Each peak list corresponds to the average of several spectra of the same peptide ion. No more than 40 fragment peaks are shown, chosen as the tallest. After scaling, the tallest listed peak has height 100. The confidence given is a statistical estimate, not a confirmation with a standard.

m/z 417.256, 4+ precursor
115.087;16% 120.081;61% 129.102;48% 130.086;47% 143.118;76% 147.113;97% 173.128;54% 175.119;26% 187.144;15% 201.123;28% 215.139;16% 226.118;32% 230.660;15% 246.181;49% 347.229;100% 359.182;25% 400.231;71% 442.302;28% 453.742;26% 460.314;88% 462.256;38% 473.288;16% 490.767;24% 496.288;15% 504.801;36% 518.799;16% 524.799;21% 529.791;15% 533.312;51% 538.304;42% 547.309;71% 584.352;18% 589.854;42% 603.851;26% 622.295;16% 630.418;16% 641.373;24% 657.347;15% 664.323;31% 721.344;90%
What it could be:
* LRDAKPQGGIGLLTVK	confident
Modified residues: none
Theoretical neutral mass: 1664.9937 Da
Protein match: Bifunctional protein GlmU (glmU, P0ACC7)
Residues the ladder does not order: L1-K5, P6-G9
Peak identities: 147.113 -> y1+, 246.181 -> y2+, 347.229 -> y3+, 460.314 -> y4+, 230.660 -> y4++, 630.418 -> y6+, 584.352 -> b5+, 462.256 -> b9++, 518.799 -> b10++, 547.309 -> b11++, 603.851 -> b12++, 129.102 -> y1-H2O+, 130.086 -> y1-NH3+, 442.302 -> y4-H2O+, 453.742 -> b9-NH3++, 538.304 -> b11-H2O++, 173.128 -> int. TV-CO, 187.144 -> int. LT-CO, 201.123 -> int. TV, 215.139 -> int. LT, 226.118 -> int. PQ

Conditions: Organism: Escherichia coli. How were the ions fragmented? By HCD.